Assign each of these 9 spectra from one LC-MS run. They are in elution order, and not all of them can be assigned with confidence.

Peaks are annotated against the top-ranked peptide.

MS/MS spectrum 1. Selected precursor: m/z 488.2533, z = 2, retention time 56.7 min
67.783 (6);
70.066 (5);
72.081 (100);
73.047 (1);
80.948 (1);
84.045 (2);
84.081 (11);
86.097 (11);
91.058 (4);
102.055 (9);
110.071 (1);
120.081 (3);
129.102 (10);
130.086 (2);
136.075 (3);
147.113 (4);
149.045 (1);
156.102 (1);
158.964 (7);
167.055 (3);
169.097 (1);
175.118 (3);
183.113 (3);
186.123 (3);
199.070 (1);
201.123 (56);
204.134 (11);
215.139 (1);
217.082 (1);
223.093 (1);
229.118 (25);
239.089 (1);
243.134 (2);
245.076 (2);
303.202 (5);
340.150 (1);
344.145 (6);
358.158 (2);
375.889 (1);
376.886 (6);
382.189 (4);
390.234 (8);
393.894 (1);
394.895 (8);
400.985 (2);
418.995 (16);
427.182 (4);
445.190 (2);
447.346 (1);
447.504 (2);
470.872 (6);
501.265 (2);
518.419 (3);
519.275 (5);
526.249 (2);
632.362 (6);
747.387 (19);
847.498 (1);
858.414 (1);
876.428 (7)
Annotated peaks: 147.113 y1; 204.134 y2; 632.362 y6; 747.387 y7; 876.428 y8; 229.118 b2; 344.145 b3; 129.102 y1-H2O; 130.086 y1-NH3; 186.123 y2-H2O; 858.414 y8-H2O; 201.123 a2; 217.082 internal ED-CO; 245.076 internal ED; 72.081 imm(V); 84.045 imm(E-H2O); 84.081 imm(K-NH3); 86.097 imm(L/I); 102.055 imm(E)
Peptide: VEDDLVTGK (confidence 65%); else VEDLDVTGK (confidence 5%); else something else (confidence 30%)

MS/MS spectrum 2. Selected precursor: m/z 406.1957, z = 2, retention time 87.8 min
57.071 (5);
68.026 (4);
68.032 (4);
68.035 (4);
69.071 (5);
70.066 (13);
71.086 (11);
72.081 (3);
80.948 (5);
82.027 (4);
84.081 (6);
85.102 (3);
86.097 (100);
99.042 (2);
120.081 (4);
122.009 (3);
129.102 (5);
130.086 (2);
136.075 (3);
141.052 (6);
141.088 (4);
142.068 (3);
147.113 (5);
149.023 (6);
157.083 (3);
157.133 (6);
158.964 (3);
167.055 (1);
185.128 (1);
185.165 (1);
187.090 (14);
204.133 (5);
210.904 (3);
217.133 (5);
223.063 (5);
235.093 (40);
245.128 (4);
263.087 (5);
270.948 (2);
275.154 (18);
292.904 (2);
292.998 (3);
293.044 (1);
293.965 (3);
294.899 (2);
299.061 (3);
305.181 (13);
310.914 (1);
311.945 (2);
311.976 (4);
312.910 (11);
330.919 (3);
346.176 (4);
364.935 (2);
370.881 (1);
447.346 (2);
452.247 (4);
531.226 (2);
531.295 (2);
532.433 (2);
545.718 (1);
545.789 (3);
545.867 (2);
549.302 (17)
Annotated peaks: 147.113 y1; 204.133 y2; 305.181 y3; 452.247 y4; 549.302 y5; 275.154 y5++; 263.087 b2; 129.102 y1-H2O; 130.086 y1-NH3; 531.295 y5-H2O; 235.093 a2; 217.133 internal PF-CO; 245.128 internal PF; 346.176 internal PFT; 70.066 imm(P); 84.081 imm(K-NH3); 86.097 imm(L/I); 120.081 imm(F)
Peptide: IC[+45.9877]PFTGK (confidence 90%)

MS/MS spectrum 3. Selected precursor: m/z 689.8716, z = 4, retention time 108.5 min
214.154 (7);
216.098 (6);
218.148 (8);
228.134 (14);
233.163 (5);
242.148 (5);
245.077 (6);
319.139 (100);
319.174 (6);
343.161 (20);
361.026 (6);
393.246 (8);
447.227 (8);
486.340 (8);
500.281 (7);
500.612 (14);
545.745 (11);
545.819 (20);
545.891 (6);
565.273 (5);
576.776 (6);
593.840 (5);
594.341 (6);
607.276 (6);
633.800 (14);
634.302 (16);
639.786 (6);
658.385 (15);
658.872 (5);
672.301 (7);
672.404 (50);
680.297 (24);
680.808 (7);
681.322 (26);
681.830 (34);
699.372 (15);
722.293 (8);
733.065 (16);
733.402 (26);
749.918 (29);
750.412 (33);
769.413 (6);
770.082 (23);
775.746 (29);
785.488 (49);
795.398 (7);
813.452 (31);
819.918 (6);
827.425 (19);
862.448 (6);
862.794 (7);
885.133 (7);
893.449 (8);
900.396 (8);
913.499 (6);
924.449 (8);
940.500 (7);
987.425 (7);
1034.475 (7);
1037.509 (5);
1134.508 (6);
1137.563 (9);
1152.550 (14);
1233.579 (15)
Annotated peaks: -
Peptide: no peptide assigned

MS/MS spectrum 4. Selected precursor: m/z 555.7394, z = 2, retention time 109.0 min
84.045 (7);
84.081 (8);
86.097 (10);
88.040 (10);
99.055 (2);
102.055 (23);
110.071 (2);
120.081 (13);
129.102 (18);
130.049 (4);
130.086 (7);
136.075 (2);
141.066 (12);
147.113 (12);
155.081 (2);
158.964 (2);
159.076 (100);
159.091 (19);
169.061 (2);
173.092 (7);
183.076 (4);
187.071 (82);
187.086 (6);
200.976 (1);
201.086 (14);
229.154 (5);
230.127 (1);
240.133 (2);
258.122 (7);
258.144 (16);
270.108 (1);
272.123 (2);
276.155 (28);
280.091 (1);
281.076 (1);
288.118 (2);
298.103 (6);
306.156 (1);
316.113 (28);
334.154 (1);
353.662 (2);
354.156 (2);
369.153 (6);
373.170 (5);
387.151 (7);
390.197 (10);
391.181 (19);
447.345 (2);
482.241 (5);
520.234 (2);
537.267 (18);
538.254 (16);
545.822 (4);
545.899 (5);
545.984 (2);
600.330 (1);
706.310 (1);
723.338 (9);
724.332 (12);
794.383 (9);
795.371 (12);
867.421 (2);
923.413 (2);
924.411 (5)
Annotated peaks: -
Peptide: unassigned

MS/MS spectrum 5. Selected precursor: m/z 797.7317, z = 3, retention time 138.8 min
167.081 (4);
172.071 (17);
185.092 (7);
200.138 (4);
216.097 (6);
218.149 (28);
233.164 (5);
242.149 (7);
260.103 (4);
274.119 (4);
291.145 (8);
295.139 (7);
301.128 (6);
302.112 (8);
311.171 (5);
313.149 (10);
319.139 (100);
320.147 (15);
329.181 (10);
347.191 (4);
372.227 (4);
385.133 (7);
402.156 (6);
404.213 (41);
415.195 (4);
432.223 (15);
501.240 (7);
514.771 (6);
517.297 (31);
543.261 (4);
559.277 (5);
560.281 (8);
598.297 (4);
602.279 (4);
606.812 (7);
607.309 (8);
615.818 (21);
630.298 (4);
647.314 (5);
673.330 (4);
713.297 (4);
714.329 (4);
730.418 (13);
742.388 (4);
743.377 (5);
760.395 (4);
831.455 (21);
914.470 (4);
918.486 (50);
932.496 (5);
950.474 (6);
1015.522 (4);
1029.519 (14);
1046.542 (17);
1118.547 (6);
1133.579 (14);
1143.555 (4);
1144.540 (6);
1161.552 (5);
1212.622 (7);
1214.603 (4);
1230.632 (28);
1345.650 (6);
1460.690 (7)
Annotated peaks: -
Peptide: no reliable match

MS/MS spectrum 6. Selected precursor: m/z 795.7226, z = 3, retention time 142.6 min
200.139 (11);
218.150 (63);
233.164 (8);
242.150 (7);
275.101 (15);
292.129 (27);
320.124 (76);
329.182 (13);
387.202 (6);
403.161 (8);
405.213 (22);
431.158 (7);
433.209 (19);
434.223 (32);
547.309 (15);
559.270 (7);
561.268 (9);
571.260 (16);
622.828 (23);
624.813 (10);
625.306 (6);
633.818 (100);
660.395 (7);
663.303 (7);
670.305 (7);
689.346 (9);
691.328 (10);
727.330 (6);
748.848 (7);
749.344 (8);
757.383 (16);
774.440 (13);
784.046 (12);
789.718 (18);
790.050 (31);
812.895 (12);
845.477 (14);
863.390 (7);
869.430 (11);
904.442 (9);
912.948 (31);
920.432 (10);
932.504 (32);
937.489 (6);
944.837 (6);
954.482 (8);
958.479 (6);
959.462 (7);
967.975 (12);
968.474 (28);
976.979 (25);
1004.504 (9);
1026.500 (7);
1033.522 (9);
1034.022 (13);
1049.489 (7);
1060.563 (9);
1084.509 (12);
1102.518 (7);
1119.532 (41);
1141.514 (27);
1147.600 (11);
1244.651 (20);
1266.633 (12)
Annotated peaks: -
Peptide: unknown

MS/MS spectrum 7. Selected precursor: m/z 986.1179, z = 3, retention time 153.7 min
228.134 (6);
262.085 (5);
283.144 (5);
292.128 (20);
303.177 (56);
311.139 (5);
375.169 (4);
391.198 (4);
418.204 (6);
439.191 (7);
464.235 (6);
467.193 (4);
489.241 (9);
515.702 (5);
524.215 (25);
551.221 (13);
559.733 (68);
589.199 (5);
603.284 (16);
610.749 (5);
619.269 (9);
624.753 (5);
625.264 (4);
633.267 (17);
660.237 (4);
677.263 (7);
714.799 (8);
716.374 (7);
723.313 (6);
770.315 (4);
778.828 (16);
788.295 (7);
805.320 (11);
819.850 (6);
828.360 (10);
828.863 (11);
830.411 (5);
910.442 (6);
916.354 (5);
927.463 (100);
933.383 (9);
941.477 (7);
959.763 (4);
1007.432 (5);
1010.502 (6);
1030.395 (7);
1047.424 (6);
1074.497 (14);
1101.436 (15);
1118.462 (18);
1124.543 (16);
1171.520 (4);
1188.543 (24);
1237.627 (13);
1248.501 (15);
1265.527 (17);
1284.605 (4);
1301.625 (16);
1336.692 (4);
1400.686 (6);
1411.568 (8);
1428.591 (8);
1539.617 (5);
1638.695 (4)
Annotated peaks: -
Peptide: none found

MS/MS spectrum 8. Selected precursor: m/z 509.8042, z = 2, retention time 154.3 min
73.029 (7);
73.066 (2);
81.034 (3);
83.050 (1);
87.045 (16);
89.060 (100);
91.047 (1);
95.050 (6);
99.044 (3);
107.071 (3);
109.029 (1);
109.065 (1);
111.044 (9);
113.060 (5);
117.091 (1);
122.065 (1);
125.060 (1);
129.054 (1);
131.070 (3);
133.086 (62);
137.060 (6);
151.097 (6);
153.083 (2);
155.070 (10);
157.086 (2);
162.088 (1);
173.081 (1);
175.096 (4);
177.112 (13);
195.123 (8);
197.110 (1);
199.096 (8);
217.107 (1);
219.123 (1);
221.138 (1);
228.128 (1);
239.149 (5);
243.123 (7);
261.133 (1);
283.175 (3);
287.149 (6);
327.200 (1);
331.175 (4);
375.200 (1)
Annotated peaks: -
Peptide: no reliable match

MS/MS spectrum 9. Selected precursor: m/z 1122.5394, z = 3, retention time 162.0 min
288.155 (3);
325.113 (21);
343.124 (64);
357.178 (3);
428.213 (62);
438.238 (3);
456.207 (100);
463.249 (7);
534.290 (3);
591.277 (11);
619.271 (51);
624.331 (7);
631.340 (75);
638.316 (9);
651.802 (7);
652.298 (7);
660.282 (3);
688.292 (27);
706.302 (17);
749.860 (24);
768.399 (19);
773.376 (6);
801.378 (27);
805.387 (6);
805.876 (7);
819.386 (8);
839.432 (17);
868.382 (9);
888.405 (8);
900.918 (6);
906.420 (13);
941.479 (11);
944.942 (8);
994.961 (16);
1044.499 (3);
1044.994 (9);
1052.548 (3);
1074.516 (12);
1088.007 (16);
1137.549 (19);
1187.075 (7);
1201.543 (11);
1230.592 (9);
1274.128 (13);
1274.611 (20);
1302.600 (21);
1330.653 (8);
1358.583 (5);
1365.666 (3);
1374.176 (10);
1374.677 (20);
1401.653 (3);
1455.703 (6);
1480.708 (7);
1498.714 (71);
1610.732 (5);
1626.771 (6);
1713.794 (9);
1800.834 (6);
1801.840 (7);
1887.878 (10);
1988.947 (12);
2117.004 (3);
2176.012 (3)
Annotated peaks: 463.249 y4; 534.290 y5; 631.340 y6; 768.399 y7; 839.432 y8; 1052.548 y10; 1201.543 y11; 1302.600 y12; 651.802 y12++; 1401.653 y13; 1498.714 y14; 749.860 y14++; 1626.771 y15; 1713.794 y16; 1800.834 y17; 900.918 y17++; 1887.878 y18; 994.961 y19++; 1044.499 y20++; 1088.007 y21++; 1137.549 y22++; 1187.075 y23++; 1230.592 y24++; 1274.128 y25++; 1330.653 y26++; 1374.176 y27++; 1455.703 y28++; 343.124 b4; 456.207 b5; 619.271 b6; 706.302 b7; 819.386 b8; 906.420 b9; 1480.708 y14-H2O; 805.387 y15-NH3++; 1365.666 y27-NH3++; 325.113 b4-H2O; 688.292 b7-H2O; 801.378 b8-H2O; 888.405 b9-H2O; 1074.516 b11-H2O; 428.213 a5; 591.277 a6; 288.155 internal SLS; 660.282 internal PVTC[+45.9877]NV; 652.298 y12++ M+1; 1374.677 y27++ M+1; 1801.840 y17 M+1
Peptide: [-17.0265]-QSSGLYSLSSVVSVTSSSQPVTC[+45.9877]NVAHPATNTK (confidence 90%)

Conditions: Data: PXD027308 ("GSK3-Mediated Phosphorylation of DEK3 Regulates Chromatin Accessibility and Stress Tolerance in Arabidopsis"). Organism: Arabidopsis thaliana. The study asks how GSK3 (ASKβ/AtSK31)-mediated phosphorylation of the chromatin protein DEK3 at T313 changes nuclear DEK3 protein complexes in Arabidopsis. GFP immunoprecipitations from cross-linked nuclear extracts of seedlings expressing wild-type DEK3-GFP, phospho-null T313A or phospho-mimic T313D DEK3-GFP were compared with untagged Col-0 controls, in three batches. 10-day-old seedlings formaldehyde cross-linked; nuclei isolated, chromatin sonicated; anti-GFP immunoprecipitation; glycine elution, trypsin digestion; nanoLC (UltiMate 3000, 2 h gradient) on Q Exactive. Conditions of this sample: material: seedling nuclei; time: 10 days old; treatment: GFP immunoprecipitation; extract: anti-GFP pull-down of cross-linked nuclear extract. Proteolysis was carried out with trypsin. The measurements used Q Exactive as the mass spectrometer and HCD for fragmentation.